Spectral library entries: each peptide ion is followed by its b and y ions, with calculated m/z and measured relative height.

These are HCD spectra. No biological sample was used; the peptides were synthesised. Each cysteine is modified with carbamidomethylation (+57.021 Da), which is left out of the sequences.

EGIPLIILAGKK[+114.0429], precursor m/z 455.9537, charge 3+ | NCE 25
187.071 11 b2
259.158 3 y4^2
261.156 10 y1
300.155 9 b3
315.700 11 y5^2
372.242 8 y6^2
389.251 8 y2
397.208 3 b4
428.784 3 y7^2
446.272 51 y3
485.326 2 y8^2
510.292 18 b5
517.309 100 y4
533.853 91 y9^2
590.395 3 y10^2
623.376 46 b6
630.393 85 y5
736.460 26 b7
743.477 41 y6
849.544 1 b8
856.561 21 y7
969.646 2 y8

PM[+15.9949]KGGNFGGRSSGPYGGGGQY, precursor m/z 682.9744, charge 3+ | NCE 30
182.081 100 y1
245.095 24 b2
310.140 15 y2
367.161 6 y3
373.190 7 b3
424.183 2 y4
430.212 5 b4
481.204 4 y5
487.233 2 b5
509.748 6 b10^2
538.226 13 y6
553.264 4 b11^2
596.780 11 b12^2
601.276 3 b6
625.291 59 b13^2
673.817 15 b14^2
748.345 4 b7
755.349 85 b15^2
783.860 58 b16^2
812.370 53 b17^2
840.881 59 b18^2
869.392 57 b19^2
901.914 33 y19^2
933.421 67 b20^2

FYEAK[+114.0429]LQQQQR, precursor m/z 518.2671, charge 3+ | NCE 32
175.119 30 y1
303.178 26 y2
311.139 32 b2
431.236 53 y3
440.182 7 b3
511.219 4 b4
521.791 28 y7^2
557.310 25 y8^2
559.295 97 y4
621.831 11 y9^2
687.353 96 y5
703.363 10 y10^2
753.357 6 b5
800.437 100 y6
1042.575 14 y7
1113.612 9 y8

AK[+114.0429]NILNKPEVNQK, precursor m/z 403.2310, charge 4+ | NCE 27
147.113 7 y1
275.171 4 y2
314.182 14 b2
357.693 5 y6^2
389.214 10 y3
421.740 16 y7^2
428.225 44 b3
478.762 32 y8^2
488.283 9 y4
535.304 64 y9^2
541.309 9 b4
591.846 7 y10^2
617.325 3 y5
648.867 6 y11^2
714.378 100 y6
842.473 10 y7
956.516 6 y8

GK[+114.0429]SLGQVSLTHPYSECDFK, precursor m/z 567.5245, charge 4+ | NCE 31
147.113 16 y1
294.181 23 y2
300.167 11 b2
343.185 8 b6^2
387.199 13 b3
500.283 14 b4
523.218 13 y8^2
543.301 10 b10^2
557.304 16 b5
569.239 6 y4
591.748 14 y9^2
642.272 12 y10^2
685.363 41 b6
698.814 11 y11^2
742.330 100 y12^2
791.864 35 y13^2
884.404 9 y15^2
948.377 7 y7
1045.430 53 y8
1182.488 6 y9

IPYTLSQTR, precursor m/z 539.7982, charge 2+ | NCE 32
175.119 3 y1
211.144 16 b2
276.167 2 y2
374.207 3 b3
404.225 4 y3
434.730 2 y7^2
475.255 4 b4
483.256 100 y8^2
491.257 26 y4
604.341 27 y5
705.389 76 y6
868.452 59 y7
965.505 26 y8

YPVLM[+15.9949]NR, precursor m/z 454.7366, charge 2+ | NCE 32
175.119 5 y1
261.123 18 b2
275.144 2 y4^2
289.162 4 y2
324.679 1 y5^2
360.192 4 b3
373.205 100 y6^2
436.197 15 y3
549.281 79 y4
648.350 60 y5
745.403 27 y6